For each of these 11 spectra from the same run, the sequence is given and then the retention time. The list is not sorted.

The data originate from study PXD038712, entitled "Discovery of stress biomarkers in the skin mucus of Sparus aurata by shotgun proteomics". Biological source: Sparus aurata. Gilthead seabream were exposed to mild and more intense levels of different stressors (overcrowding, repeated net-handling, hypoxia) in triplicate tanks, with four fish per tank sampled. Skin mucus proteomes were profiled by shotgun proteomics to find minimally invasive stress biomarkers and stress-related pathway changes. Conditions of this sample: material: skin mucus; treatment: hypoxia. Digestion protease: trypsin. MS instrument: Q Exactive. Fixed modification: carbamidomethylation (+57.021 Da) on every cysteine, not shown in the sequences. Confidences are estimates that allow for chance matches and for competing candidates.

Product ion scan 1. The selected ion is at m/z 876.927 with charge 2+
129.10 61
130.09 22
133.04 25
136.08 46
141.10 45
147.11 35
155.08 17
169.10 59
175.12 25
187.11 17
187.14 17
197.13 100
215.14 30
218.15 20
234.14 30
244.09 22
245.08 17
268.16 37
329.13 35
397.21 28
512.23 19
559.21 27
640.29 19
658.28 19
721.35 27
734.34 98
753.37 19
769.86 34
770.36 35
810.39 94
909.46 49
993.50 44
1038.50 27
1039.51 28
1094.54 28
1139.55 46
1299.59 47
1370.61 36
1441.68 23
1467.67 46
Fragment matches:
147.11: y1
234.14: y2
397.21: y3
512.23: y4
640.29: y5
753.37: y6
810.39: y7
909.46: y8
1038.50: y9
1139.55: y10
1299.59: y11
1370.61: y12
1467.67: y13
734.34: y13++
769.86: y14++
215.14: b2
129.10: y1-H2O
130.09: y1-NH3
197.13: b2-H2O
268.16: b3-H2O
187.14: a2
141.10: int. AP-CO
169.10: int. AP
244.09: int. QD
329.13: int. PAC
559.21: int. PACTE
658.28: int. PACTEV
133.04: Imm-C(cam)
136.08: Imm-Y
770.36: y14++ iso1
1039.51: y9 iso1
Ranking:
1. LTAPACTEVGLQDYSK (prob. 0.99)
Recorded at 75.5 min

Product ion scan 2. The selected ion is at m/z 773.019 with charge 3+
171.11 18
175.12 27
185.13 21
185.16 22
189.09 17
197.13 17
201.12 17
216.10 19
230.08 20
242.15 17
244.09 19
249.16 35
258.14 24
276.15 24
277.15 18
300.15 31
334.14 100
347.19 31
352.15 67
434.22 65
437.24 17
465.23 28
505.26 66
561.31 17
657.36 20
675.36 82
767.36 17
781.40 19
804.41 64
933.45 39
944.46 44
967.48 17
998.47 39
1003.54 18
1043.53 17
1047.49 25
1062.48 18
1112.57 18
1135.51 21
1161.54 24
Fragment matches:
276.15: y2
347.19: y3
434.22: y4
505.26: y5
675.36: y7
804.41: y8
933.45: y9
1047.49: y10
1161.54: y11
189.09: b2
352.15: b3
465.23: b4
258.14: y2-H2O
657.36: y7-H2O
334.14: b3-H2O
437.24: a4
171.11: int. GI
185.13: int. LA
216.10: int. NE-CO
230.08: int. DN
242.15: int. GLA
244.09: int. NE
249.16: int. YI-CO
277.15: int. YI
300.15: int. EGL
Ranking:
1. TSYIYGIDNENNEEGLASAEK (prob. 0.99)
Recorded at 90.2 min

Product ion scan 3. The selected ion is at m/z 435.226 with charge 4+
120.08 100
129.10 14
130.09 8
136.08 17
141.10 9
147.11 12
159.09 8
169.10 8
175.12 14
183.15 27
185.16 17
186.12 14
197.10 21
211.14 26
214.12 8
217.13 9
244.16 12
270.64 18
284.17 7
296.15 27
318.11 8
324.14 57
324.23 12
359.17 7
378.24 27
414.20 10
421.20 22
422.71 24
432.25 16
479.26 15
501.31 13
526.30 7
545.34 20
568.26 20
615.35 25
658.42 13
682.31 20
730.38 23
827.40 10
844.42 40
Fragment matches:
147.11: y1
244.16: y2
501.31: y4
615.35: y5
730.38: y6
844.42: y7
422.71: y7++
479.26: y8++
324.14: b2
421.20: b3
568.26: b4
682.31: b5
129.10: y1-H2O
130.09: y1-NH3
827.40: y7-NH3
414.20: y7-NH3++
296.15: a2
186.12: int. NV-CO
214.12: int. NV
359.17: int. PFN
120.08: Imm-F
159.09: Imm-W
Ranking:
1. HWPFNVINDNTRPK (prob. 0.99)
Recorded at 101.1 min

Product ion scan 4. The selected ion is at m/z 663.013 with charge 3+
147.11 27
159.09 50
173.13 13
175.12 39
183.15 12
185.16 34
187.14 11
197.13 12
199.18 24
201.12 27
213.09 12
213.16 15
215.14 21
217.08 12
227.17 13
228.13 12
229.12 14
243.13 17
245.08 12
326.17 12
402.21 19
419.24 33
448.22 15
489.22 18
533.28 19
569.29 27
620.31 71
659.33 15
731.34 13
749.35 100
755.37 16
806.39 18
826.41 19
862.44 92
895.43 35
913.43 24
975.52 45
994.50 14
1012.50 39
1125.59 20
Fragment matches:
175.12: y1
419.24: y3
533.28: y4
620.31: y5
749.35: y6
862.44: y7
975.52: y8
569.29: b5
755.37: b6
826.41: b7
913.43: b8
1012.50: b9
1125.59: b10
402.21: y3-NH3
731.34: y6-H2O
895.43: b8-H2O
448.22: b8-H2O++
994.50: b9-H2O
185.16: int. VL-CO
199.18: int. LL-CO
201.12: int. DL-CO
213.09: int. DP
213.16: int. VL
215.14: int. LE-CO
217.08: int. ES
227.17: int. LL
229.12: int. DL
243.13: int. LE
326.17: int. PDL
159.09: Imm-W
Ranking:
1. KDPDLWASVLLESNPFR (prob. 0.99)
Recorded at 147.2 min

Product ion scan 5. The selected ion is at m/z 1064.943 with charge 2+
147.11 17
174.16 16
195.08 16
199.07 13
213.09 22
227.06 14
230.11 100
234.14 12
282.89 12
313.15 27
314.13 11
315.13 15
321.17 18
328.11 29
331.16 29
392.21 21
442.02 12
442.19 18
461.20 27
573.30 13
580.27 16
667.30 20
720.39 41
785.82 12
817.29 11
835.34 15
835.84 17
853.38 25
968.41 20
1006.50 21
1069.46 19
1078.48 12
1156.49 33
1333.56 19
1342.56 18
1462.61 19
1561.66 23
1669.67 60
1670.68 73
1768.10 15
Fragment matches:
147.11: y1
234.14: y2
321.17: y3
392.21: y4
580.27: y6
667.30: y7
853.38: y8
968.41: y9
1069.46: y10
1156.49: y11
1342.56: y12
1669.67: y15
835.34: y15++
230.11: b2
331.16: b3
213.09: b2-NH3
313.15: b3-H2O
314.13: b3-NH3
442.19: b4-H2O
328.11: int. PDD
835.84: y15++ iso1
1670.68: y15 iso1
Ranking:
1. TQTEPDDWSTDWSGMASSK (prob. 0.99)
Recorded at 104.4 min

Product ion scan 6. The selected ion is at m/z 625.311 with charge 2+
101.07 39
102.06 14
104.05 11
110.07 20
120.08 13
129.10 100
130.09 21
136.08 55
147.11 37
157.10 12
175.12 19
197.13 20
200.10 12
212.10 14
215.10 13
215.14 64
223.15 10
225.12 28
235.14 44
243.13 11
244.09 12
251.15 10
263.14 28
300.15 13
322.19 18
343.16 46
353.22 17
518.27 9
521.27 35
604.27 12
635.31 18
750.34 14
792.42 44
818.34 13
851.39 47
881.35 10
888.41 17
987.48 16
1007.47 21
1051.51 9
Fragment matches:
147.11: y1
521.27: y4
635.31: y5
750.34: y6
851.39: y7
1007.47: y9
243.13: b2
300.15: b3
129.10: y1-H2O
130.09: y1-NH3
225.12: b2-H2O
102.06: a1
215.14: a2
136.08: Imm-Y
Ranking:
1. ELGVTDNPNYK (prob. 0.90)
Recorded at 39.1 min

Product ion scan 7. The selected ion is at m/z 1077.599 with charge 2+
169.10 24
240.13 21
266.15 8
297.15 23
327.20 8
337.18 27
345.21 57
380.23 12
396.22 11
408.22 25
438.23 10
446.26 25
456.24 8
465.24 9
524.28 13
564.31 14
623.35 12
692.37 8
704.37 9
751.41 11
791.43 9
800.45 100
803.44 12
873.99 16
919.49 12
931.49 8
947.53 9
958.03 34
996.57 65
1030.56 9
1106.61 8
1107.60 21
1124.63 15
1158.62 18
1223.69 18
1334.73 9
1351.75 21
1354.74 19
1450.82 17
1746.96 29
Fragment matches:
345.21: y3
446.26: y4
800.45: y8
996.57: y10
1124.63: y11
1223.69: y12
1351.75: y13
1450.82: y14
1746.96: y17
873.99: y17++
958.03: y19++
169.10: b2
240.13: b3
337.18: b4
408.22: b5
704.37: b8
803.44: b9
931.49: b10
1030.56: b11
1158.62: b12
1354.74: b14
327.20: y3-H2O
1106.61: y11-H2O
1107.60: y11-NH3
1334.73: y13-NH3
380.23: a5
266.15: int. PAP
297.15: int. PAQ
396.22: int. PAQV
438.23: int. PVPGS
456.24: int. PGSIT
465.24: int. PAPAQ
524.28: int. PAQVQ
564.31: int. PAPAQV
623.35: int. PAQVQV
Ranking:
1. APAPAPAQVQVQPVPGSITPTK (prob. 0.99)
Recorded at 78.0 min

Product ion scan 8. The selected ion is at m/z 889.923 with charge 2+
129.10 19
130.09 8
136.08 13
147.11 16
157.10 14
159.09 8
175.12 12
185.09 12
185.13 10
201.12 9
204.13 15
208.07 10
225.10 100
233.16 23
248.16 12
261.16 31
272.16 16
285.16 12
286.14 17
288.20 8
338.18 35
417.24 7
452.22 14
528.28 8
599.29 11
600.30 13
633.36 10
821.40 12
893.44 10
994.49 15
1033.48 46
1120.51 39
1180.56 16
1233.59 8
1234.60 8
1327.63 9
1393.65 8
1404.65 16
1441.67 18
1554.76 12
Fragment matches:
147.11: y1
248.16: y2
633.36: y6
893.44: y8
994.49: y9
1180.56: y10
1327.63: y11
1441.67: y12
1554.76: y13
225.10: b2
338.18: b3
452.22: b4
599.29: b5
129.10: y1-H2O
130.09: y1-NH3
159.09: Imm-W
Ranking:
1. SHINFWTMEGNTLTK (prob. 0.90)
Recorded at 109.1 min

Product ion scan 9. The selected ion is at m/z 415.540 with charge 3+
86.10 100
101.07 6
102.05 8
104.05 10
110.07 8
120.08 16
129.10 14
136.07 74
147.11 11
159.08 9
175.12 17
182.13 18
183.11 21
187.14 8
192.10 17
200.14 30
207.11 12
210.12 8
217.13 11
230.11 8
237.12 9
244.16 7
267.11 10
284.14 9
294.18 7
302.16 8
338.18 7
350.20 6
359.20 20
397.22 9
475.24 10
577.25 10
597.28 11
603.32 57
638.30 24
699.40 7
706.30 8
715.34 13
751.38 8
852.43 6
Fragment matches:
175.12: y1
338.18: y2
475.24: y3
638.30: y4
751.38: y5
852.43: y6
237.12: a2
159.08: int. TG
230.11: int. TGA
86.10: Imm-L/I
110.07: Imm-H
136.07: Imm-Y
Ranking:
1. YTGATIYHYR (prob. 0.99)
Recorded at 37.4 min

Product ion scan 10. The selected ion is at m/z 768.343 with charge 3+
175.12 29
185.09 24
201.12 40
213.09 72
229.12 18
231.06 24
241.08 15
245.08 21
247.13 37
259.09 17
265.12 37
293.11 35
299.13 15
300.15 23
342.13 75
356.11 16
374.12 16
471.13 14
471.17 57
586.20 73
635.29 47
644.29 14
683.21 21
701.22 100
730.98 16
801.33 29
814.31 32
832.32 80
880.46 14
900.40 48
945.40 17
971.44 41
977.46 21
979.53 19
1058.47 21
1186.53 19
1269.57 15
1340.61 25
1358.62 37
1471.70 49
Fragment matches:
247.13: y2
832.32: y7
945.40: y8
293.11: b2
801.33: b6
900.40: b7
971.44: b8
1058.47: b9
1186.53: b10
644.29: b11++
1358.62: b12
1471.70: b13
229.12: y2-H2O
814.31: y7-H2O
1269.57: b11-H2O
635.29: b11-H2O++
1340.61: b12-H2O
265.12: a2
185.09: int. PD-CO
213.09: int. PD
231.06: int. DD
241.08: int. EE-H2O
245.08: int. DE
259.09: int. EE
342.13: int. PDE
356.11: int. DEE-H2O
374.12: int. DEE
471.17: int. PDEE
586.20: int. PDEED
701.22: int. PDEEDD
Ranking:
1. YEEELHVASQTALPDEEDDL (prob. 0.99)
Recorded at 106.9 min

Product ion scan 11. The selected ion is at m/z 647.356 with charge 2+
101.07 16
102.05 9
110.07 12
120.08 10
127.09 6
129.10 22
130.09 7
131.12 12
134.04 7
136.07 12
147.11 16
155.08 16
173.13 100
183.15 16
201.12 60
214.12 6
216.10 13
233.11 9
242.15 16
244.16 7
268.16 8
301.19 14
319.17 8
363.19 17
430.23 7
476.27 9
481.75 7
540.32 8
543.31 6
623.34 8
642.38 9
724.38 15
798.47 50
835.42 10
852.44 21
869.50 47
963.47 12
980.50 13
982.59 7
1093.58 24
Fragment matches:
147.11: y1
363.19: y3
476.27: y4
623.34: y5
724.38: y6
852.44: y7
980.50: y8
1093.58: y9
201.12: b2
129.10: y1-H2O
130.09: y1-NH3
835.42: y7-NH3
963.47: y8-NH3
481.75: y8-H2O++
173.13: a2
242.15: int. LQ
101.07: Imm-Q
102.05: Imm-E
120.08: Imm-F
Ranking:
1. TVLQQTFLSEK (prob. 0.99)
Looks chimeric with: GTGPIAGVVIEGPK (2+), giving b3 216.10, y2 244.16, y3 301.19, y4 430.23, y5 543.31, y6 642.38, y8 798.47, y9 869.50, y10 982.59
Recorded at 79.0 min